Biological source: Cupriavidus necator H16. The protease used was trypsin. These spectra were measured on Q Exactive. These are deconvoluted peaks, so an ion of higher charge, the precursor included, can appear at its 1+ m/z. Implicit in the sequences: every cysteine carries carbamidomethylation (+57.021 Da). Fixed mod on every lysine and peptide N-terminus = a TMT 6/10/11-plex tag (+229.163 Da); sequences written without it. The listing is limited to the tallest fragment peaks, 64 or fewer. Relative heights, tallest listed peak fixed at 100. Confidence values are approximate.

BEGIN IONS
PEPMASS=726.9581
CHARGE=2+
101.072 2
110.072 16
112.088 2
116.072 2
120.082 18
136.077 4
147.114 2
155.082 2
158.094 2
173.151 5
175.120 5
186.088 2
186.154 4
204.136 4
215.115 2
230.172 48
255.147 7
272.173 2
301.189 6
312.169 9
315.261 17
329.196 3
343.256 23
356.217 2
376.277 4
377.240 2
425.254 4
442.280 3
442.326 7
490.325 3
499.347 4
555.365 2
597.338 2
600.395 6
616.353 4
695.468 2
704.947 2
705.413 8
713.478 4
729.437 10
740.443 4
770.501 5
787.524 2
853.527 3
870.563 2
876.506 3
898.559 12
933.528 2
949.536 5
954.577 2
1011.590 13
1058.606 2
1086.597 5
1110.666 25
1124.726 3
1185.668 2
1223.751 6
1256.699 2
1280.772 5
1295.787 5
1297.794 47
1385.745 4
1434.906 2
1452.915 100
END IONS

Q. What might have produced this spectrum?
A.
1) IVGTLGQILGPR, 99%

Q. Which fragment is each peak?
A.
1452.915: precursor+
230.172: tag ion
1110.666: y11+
343.256: b1+
315.261: a1+
1011.590: y10+
898.559: b7+
312.169: y3-NH3+
442.326: b2+
255.147: y2-NH3+
600.395: b4+
770.501: b6+
175.120: y1+
713.478: b5+
740.443: y7+
499.347: b3+
425.254: y4-NH3+
329.196: y3+
853.527: y8+
1124.726: b9+
442.280: y4+
112.088: immonium R-NH3
954.577: y9+
695.468: b5-H2O+
870.563: a7+
101.072: immonium Q
555.365: y5+
272.173: y2+
158.094: y1-NH3+

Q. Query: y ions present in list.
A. y1, y2, y3, y4, y5, y7, y8, y9, y10 and y11.

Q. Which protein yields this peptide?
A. Large ribosomal subunit protein uL1 (rplA, Q0K603), residues 123 to 134.